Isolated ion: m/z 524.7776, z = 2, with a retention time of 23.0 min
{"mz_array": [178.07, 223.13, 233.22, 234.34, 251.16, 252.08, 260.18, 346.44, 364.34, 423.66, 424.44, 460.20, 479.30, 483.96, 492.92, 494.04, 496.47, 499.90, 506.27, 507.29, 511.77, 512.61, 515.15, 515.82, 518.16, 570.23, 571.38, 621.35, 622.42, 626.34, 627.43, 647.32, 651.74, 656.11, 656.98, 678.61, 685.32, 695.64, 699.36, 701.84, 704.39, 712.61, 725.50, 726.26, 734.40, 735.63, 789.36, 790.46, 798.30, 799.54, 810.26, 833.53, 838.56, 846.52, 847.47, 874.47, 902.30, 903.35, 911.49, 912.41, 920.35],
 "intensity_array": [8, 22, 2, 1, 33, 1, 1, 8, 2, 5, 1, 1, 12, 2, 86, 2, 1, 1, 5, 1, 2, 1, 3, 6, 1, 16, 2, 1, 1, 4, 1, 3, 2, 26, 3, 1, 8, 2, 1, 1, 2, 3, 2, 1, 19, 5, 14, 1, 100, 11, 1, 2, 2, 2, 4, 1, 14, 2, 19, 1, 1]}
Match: HILDM[Oxidation]YIK
How sure: 99%
PTMs: oxidation on M5
Elemental formula: C48H77N11O13S
Theoretical neutral mass: 1047.5423 Da
Mass error: -1.6 ppm
Backbone bonds with an ion: 7 of 7
Precursor neutral mass: 1047.541 Da
Interpreted peaks: a_2 223.13, b_2-18 233.22, b_2 251.16, b_4 479.30, precursor-18^2+ 515.82, y_4 570.23, y_4 M+1 571.38, b_5 626.34, b_5 M+1 627.43, y_5 685.32, b_6 789.36, b_6 M+1 790.46, y_6 798.30, b_7 902.30, b_7 M+1 903.35, y_7 911.49, y_7 M+1 912.41

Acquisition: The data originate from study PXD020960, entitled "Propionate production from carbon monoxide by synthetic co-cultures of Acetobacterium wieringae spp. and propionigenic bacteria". Species listed for the study: Acetobacterium wieringae and Anaerotignum neopropionicum DSM 3847. Recorded for this sample: strain: Acetobacterium wieringae strain JM + Anaerotignum neopropionicum DSM 3847; material: cell pellet; treatment: carbon monoxide with 20 mM acetate; medium: basal medium with 1 mM formate, 0.1 g/L yeast extract, 20 mM acetate, CO/N2/CO2 (50:30:20) headspace; time: day 4; extract: SDS lysate, in-gel trypsin digest; fraction: gel slice 2. Digestion of the proteins employed trypsin. Setup: LTQ Orbitrap, CID. Fragment m/z values are accurate only to about 0.5.